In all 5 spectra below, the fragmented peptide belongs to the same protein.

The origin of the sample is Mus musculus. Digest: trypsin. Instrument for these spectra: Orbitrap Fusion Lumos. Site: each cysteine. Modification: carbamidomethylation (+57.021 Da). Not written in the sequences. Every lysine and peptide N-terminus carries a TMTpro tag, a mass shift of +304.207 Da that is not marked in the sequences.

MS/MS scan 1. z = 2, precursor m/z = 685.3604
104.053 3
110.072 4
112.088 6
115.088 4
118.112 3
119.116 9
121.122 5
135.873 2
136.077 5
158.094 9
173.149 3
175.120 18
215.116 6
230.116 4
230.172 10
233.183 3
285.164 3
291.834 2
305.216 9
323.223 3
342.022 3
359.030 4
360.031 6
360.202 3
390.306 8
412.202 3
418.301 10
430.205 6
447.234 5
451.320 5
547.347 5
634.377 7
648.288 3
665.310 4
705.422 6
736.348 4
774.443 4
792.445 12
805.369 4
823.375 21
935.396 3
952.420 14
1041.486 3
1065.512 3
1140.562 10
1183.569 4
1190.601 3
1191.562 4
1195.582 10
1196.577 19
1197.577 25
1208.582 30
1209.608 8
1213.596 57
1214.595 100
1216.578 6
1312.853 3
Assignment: IESASMSGAGR - 0.99
Labelled peaks:
m/z 104.053: imm M
m/z 112.088: imm R-NH3
m/z 158.094: y(1)-NH3
m/z 175.120: y(1)
m/z 215.116: y(2)-NH3
m/z 305.216: whole tag
m/z 360.202: y(4)
m/z 390.306: a(1)
m/z 418.301: b(1)
m/z 430.205: y(5)-NH3
m/z 447.234: y(5)
m/z 547.347: b(2)
m/z 634.377: b(3)
m/z 648.288: y(7)-NH3
m/z 665.310: y(7)
m/z 705.422: b(4)
m/z 736.348: y(8)
m/z 774.443: b(5)-H2O
m/z 792.445: b(5)
m/z 805.369: y(9)-H2O
m/z 823.375: y(9)
m/z 935.396: y(10)-NH3
m/z 952.420: y(10)
m/z 1195.582: b(10)

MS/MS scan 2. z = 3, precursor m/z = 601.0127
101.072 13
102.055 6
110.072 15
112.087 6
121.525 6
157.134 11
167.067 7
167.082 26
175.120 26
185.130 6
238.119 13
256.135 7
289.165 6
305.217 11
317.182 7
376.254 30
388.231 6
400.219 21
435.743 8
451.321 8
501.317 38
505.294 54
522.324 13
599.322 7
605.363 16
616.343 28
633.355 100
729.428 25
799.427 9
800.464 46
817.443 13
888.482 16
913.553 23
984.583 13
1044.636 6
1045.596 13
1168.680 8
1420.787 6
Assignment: AEQPSALALDLVNR - 0.99
Labelled peaks:
m/z 101.072: imm Q
m/z 102.055: imm E
m/z 112.087: imm R-NH3
m/z 157.134: int. AL-CO
m/z 175.120: y(1)
m/z 185.130: int. AL
m/z 289.165: y(2)
m/z 305.217: whole tag
m/z 376.254: b(1)
m/z 388.231: y(3)
m/z 501.317: y(4)
m/z 505.294: b(2)
m/z 599.322: y(5)-NH3
m/z 605.363: a(3)
m/z 616.343: y(5)
m/z 633.355: b(3)
m/z 729.428: y(6)
m/z 799.427: b(5)-H2O
m/z 800.464: y(7)
m/z 817.443: b(5)
m/z 888.482: b(6)
m/z 913.553: y(8)
m/z 984.583: y(9)
m/z 1168.680: y(11)

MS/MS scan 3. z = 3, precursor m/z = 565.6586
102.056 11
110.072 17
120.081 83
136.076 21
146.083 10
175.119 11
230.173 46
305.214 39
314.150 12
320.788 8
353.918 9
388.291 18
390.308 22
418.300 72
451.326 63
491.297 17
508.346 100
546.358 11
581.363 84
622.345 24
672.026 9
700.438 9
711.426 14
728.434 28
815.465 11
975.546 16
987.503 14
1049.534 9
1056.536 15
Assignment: LYFSDGSLGK - 0.99
Labelled peaks:
m/z 120.081: imm F
m/z 136.076: imm Y
m/z 305.214: whole tag
m/z 390.308: a(1)
m/z 418.300: b(1)
m/z 451.326: y(1)
m/z 508.346: y(2)
m/z 581.363: b(2)
m/z 700.438: a(3)
m/z 728.434: b(3)
m/z 815.465: b(4)
m/z 1056.536: b(7)-H2O

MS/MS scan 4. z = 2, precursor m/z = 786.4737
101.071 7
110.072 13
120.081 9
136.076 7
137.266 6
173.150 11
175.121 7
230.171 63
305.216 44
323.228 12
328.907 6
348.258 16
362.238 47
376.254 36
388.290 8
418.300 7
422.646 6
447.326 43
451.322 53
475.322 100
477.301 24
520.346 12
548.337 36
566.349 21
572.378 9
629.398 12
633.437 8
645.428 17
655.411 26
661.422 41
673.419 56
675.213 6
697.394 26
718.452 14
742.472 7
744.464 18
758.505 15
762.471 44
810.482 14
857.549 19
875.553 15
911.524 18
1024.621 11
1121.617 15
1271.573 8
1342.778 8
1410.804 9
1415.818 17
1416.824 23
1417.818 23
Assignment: ATALTIMDK - 0.99
Labelled peaks:
m/z 305.216: whole tag
m/z 348.258: a(1)
m/z 376.254: b(1)
m/z 451.322: y(1)
m/z 477.301: b(2)
m/z 520.346: a(3)
m/z 548.337: b(3)
m/z 566.349: y(2)
m/z 661.422: b(4)
m/z 697.394: y(3)
m/z 744.464: b(5)-H2O
m/z 762.471: b(5)
m/z 810.482: y(4)
m/z 857.549: b(6)-H2O
m/z 875.553: b(6)
m/z 911.524: y(5)
m/z 1024.621: y(6)
m/z 1121.617: b(8)

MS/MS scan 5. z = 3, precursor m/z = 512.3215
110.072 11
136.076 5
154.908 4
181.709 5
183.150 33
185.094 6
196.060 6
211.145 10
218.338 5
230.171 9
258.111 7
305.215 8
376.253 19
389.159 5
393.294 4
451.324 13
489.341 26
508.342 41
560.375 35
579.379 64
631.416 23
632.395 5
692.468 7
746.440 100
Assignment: AIAADPIAGK - 0.99
Labelled peaks:
m/z 183.150: int. PI-CO
m/z 211.145: int. PI
m/z 258.111: int. AAD
m/z 305.215: whole tag
m/z 376.253: b(1)
m/z 451.324: y(1)
m/z 489.341: b(2)
m/z 508.342: y(2)
m/z 560.375: b(3)
m/z 579.379: y(3)
m/z 631.416: b(4)
m/z 692.468: y(4)
m/z 746.440: b(5)

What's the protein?
Low-density lipoprotein receptor-related protein 1B (Lrp1b, Q9JI18).